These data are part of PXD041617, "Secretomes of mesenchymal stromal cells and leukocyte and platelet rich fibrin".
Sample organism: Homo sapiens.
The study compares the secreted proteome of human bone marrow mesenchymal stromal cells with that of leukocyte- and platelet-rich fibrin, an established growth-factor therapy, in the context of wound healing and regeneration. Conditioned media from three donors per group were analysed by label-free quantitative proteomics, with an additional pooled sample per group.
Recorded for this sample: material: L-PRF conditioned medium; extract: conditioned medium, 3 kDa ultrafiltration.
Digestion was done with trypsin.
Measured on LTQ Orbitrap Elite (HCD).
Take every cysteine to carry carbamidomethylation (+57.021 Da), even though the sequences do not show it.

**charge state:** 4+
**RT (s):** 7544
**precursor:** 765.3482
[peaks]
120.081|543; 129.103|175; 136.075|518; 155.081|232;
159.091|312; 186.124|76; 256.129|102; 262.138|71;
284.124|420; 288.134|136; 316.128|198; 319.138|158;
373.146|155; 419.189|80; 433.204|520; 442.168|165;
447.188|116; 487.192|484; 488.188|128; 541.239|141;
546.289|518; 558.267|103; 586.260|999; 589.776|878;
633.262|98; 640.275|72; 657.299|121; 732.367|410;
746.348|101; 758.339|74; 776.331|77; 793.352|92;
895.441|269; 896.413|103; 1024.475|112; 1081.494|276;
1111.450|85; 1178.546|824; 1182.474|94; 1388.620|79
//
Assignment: [Gln->pyro-Glu]-QGFGNVATNTDGKNYCGLPGEYWLGNDK (confidence 99%)
Mods: cyclisation to pyroglutamate on the N-terminus
Formula: C134H192N36O45S
Precursor error: +2.4 ppm
Bond coverage: 13 of 27
Protein: Fibrinogen beta chain (FGB, P02675)
Organism: Homo sapiens
Observed mass: 3057.364 Da
Order not fixed by the main ion series: Q1-F3, N9-L18, E21-Y22, G25-N26, D27-K28
Matched peaks: 120.081 F immonium | 129.103 y1-H2O | 136.075 Y immonium | 155.081 internal PG | 159.091 W immonium | 186.124 internal GK | 262.138 y2 | 284.124 internal PGE | 288.134 a3 | 316.128 b3 | 319.138 internal FGN | 373.146 b4 | 433.204 y4 | 447.188 internal PGEY | 487.192 b5 | 546.289 y5 | 558.267 a6 | 586.260 b6 | 589.776 y10^2 | 633.262 internal PGEYW | 640.275 b7-NH3 | 657.299 b7 | 732.367 y6 | 746.348 internal PGEYWL | 758.339 b8 | 1024.475 y8 | 1081.494 y9 | 1178.546 y10